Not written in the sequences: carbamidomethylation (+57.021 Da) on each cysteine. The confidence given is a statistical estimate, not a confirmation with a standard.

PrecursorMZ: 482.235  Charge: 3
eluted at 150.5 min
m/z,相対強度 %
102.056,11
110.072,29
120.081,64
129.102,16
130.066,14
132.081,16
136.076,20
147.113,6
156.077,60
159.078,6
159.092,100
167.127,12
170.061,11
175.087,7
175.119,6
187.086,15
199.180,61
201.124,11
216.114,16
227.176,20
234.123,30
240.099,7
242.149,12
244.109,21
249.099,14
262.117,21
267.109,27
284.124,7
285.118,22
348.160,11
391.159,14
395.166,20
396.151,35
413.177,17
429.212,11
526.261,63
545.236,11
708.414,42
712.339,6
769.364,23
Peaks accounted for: 156.077 [y1 +H] | 285.118 [y2 +E] | 413.177 [y3 +Q] | 526.261 [y4 +L] | 712.339 [y5 +W] | 769.364 [y6 +G] | 262.117 [b2 +NF] | 391.159 [b3 +E] | 267.109 [y2-H2O] | 395.166 [y3-H2O] | 396.151 [y3-NH3] | 348.160 [y5-NH3^2] | 244.109 [b2-H2O] | 545.236 [b5-H2O] | 234.123 [a2] | 242.149 [internal LQ] | 102.056 [immonium E] | 110.072 [immonium H] | 120.081 [immonium F] | 159.092 [immonium W]
Possible identities:
- NFEATLGWLQEH	99%
Modifications: none
Molecular formula: C66H93N17O20
Calculated mass: 1443.6783 Da
Intensity explained: 65%
Cleavages seen: 8 of 11
Source protein: Leucine--tRNA ligase, cytoplasmic (LARS1, Q9P2J5)
Protein's organism: Homo sapiens
Precursor neutral mass: 1443.683 Da

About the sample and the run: Organism: Homo sapiens. Recorded for this sample: material: prostate tissue, FFPE radical prostatectomy; extract: whole cell protein extract, FASP digest; method: super-SILAC spike-in, SAX fractionation, Q Exactive. Precursors were fragmented using HCD.